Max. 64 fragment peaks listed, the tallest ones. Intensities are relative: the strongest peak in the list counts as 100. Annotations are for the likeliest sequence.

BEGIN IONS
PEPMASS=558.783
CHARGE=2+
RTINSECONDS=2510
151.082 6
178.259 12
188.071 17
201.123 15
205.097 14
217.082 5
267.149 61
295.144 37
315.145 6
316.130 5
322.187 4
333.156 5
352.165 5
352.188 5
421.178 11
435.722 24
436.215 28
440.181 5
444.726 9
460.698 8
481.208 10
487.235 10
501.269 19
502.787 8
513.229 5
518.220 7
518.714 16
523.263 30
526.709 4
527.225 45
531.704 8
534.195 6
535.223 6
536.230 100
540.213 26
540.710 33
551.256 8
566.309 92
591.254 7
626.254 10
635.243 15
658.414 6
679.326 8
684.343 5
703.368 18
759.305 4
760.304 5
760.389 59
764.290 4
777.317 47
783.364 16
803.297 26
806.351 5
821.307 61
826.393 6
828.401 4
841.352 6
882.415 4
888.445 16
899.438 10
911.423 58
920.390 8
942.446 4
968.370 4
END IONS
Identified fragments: y2 = 322.187 | y4 = 566.309 | y5 = 703.368 | y5^2 = 352.188 | y6 = 760.389 | y7 = 888.445 | y7^2 = 444.726 | y8^2 = 501.269 | b5 = 551.256 | b8 = 942.446 | y7-NH3^2 = 436.215 | a2 = 201.123 | a5 = 523.263
Proposed peptide: DIQGHPFFR
Certainty: 0.99
Modifications: none; Elemental formula: C52H73N15O13; Theoretical neutral mass: 1115.5512 Da; Intensity explained: 27%; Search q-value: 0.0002; From protein: Protein kinase C iota type (PRKCI, P41743); Location: 515-523; Stretches of unproven order: P6-F7
Probable co-eluting peptide: SEAGSHTLQW [z=2] - y1 = 205.097 | b2 = 217.082 | y2 = 333.156 | y5 = 684.343 | b8 = 783.364 | y7 = 828.401 | y8 = 899.438 | b9 = 911.423

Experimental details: organism=Homo sapiens. Sample details: material: brain tumor tissue; clinical group: medulloblastoma; extract: HLA class I immunoprecipitation (W6/32). Enzyme: none (no digestion step). The peptide ions were fragmented by CID; the mass spectrometer was Orbitrap Fusion Lumos.